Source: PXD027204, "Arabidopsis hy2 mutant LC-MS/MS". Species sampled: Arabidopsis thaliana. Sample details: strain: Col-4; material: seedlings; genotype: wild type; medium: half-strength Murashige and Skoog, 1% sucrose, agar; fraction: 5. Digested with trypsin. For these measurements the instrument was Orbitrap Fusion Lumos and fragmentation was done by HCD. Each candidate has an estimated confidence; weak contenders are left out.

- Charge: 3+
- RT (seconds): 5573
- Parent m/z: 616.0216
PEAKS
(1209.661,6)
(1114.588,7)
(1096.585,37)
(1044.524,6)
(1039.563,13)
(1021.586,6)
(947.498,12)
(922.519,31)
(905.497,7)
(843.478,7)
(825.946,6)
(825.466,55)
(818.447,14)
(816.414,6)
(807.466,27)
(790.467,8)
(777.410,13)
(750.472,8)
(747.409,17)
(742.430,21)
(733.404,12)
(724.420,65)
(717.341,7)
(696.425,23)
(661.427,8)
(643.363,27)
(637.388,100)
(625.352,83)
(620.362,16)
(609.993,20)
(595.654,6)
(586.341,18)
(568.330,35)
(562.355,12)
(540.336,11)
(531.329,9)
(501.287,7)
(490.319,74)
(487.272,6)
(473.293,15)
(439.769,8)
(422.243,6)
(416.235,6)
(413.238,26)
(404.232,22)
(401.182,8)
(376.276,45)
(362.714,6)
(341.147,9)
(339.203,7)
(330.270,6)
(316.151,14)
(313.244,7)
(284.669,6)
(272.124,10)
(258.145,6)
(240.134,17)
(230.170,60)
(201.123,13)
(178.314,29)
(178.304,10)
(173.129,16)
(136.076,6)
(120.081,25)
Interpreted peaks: none
Candidate sequences: no reliable match
Precursor neutral mass: 1845.043 Da